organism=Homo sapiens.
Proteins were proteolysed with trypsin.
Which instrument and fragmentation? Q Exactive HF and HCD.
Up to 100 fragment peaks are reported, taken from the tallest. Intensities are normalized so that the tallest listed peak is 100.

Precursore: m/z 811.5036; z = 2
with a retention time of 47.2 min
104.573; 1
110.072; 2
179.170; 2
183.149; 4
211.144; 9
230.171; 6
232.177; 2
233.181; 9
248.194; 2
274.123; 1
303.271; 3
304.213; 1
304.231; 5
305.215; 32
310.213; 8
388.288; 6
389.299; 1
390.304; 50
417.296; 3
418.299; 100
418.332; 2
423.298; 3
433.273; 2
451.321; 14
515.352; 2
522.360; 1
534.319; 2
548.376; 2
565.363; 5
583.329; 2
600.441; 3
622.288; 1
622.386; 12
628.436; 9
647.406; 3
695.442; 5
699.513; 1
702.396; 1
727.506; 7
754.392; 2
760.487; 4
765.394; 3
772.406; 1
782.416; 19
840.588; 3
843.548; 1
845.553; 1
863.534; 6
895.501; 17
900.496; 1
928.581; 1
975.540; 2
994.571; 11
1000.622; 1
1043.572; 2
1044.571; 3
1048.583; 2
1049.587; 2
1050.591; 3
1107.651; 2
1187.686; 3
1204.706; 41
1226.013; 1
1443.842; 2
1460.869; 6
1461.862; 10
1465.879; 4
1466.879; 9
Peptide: [TMTpro]-IPIVLC[Carbamidomethyl]GNK[TMTpro]
Match probability: 99%
Alternative assignments: none in contention
PTMs: a TMTpro tag on the N-terminus, carbamidomethylation on C6 and a TMTpro tag on K9
Monoisotopic mass: 1620.9882 Da
Bonds covered: 8 of 8
From protein: GTP-binding nuclear protein Ran (RAN, P62826)
Position in protein: 115-123
Organism: Homo sapiens
Peptide ends: one end was not made by the enzyme
Residues whose order the peaks leave open: none
Interpreted peaks: 183.149 int. PI-28, 211.144 int. PI, 274.123 int. LC[Carbamidomethyl], 305.215 tag ion, 310.213 int. PIV, 390.304 a1, 418.299 b1, 423.298 int. PIVL, 451.321 y1, 515.352 b2, 565.363 y2, 583.329 int. PIVLC[Carbamidomethyl], 600.441 a3, 622.386 y3, 628.436 b3, 699.513 a4, 727.506 b4, 765.394 y4-17, 782.416 y4, 840.588 b5, 895.501 y5, 994.571 y6, 1000.622 b6, 1107.651 y7, 1187.686 y8-17, 1204.706 y8